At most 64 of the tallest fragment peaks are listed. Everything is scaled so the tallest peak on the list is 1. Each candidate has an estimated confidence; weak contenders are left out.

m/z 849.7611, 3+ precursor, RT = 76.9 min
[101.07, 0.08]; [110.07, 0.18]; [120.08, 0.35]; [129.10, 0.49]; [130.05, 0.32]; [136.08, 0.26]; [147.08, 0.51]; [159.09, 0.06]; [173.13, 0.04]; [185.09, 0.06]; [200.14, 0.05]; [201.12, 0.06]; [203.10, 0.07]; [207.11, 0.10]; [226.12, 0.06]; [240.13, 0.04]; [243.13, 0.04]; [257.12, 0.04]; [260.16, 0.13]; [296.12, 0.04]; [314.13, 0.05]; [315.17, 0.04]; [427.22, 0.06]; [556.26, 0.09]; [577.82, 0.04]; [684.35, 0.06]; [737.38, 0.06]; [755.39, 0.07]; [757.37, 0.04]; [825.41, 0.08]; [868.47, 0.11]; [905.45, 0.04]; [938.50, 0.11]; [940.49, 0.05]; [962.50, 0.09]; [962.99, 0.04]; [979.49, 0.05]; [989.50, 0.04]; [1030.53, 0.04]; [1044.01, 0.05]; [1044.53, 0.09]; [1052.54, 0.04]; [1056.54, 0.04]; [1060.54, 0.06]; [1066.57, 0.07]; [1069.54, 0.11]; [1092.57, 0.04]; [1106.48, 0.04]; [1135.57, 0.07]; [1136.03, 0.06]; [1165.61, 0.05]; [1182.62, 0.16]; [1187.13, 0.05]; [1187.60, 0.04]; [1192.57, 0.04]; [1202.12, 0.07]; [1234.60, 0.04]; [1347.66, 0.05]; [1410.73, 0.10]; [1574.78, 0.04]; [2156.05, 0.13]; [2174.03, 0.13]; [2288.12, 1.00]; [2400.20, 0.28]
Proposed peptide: PSELEKALSNLIDVYHNYSNIQ (confidence 0.99)
Modifications: none; Elemental formula: C113H175N29O38; Precursor error: -1.5 ppm; Species: Mus musculus
Explained peaks:
110.07  H immonium
130.05  y(1)-NH3
136.08  Y immonium
147.08  y(1)
173.13  int LS-CO
185.09  b(2)
200.14  int KA
201.12  int LS
243.13  y(2)-NH3
260.16  y(2)
296.12  b(3)-H2O
314.13  b(3)
315.17  int LSN
427.22  b(4)
556.26  b(5)
684.35  b(6)
737.38  b(7)-H2O
755.39  b(7)
868.47  b(8)
938.50  b(9)-NH3
962.50  b(17)++
1044.01  b(18)++
1052.54  b(10)-NH3
1069.54  b(10)
1135.57  b(20)-H2O++
1136.03  b(20)-NH3++
1165.61  b(11)-NH3
1182.62  b(11)
1192.57  b(21)-NH3++
1347.66  y(11)-H2O
1410.73  b(13)
1574.78  y(13)-H2O
2156.05  b(19)-H2O
2288.12  b(20)

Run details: Sample: Mus musculus. Tissue homogenised in 6M guanidine HCl, proteins precipitated with 80% acetonitrile, HLB micro-elution SPE, reduction and alkylation; nano and normal flow LC-MS/MS on Ultimate 3000 with Q Exactive Plus, data-dependent acquisition, intact peptide search. Sample conditions: extract: 80% acetonitrile supernatant, HLB solid phase extraction, reduced and alkylated peptides. The peptides were analyzed without enzymatic digestion.